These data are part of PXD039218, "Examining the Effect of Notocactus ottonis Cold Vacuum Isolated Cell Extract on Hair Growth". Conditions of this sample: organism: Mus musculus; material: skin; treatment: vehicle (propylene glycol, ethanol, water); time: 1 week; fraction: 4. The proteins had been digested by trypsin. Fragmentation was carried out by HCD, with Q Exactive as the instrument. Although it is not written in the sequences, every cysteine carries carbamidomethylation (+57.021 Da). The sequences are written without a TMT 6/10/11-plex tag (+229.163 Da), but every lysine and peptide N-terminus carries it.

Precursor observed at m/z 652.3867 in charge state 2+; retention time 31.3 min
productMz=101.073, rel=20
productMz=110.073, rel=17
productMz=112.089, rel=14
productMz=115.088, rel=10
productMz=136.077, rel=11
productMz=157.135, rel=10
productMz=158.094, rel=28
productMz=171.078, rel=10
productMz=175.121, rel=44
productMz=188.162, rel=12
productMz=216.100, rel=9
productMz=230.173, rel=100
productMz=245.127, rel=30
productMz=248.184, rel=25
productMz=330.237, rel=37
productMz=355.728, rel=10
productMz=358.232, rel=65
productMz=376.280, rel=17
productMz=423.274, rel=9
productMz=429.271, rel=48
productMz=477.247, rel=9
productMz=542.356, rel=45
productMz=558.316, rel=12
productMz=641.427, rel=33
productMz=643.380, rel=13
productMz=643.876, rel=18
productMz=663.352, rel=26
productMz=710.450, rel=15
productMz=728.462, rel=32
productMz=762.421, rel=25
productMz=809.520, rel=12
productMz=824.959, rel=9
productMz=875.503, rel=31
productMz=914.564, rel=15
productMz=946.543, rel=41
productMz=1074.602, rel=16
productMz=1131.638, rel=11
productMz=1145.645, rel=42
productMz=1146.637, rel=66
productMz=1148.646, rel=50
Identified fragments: 175.12 is y1 | 477.25 is y4 | 663.35 is y6 | 762.42 is y7 | 875.50 is y8 | 946.54 is y9 | 358.23 is b1 | 429.27 is b2 | 542.36 is b3 | 641.43 is b4 | 728.46 is b5 | 914.56 is b7 | 158.09 is y1-NH3 | 245.13 is y2-NH3 | 710.45 is b5-H2O | 809.52 is b6-H2O | 330.24 is a1 | 643.38 is precursor-H2O^2 | 643.88 is precursor-NH3^2 | 216.10 is SQ internal | 101.07 is immonium Q | 112.09 is immonium R-NH3 | 230.17 is whole tag
Peptide: QALVSVSQSR
Confidence: 0.99
Modifications: only the fixed ones | Molecular formula: C52[13C]4H99N16[15N]O18 | Monoisotopic mass: 1302.7459 Da | Residues whose order the peaks leave open: Q8-S9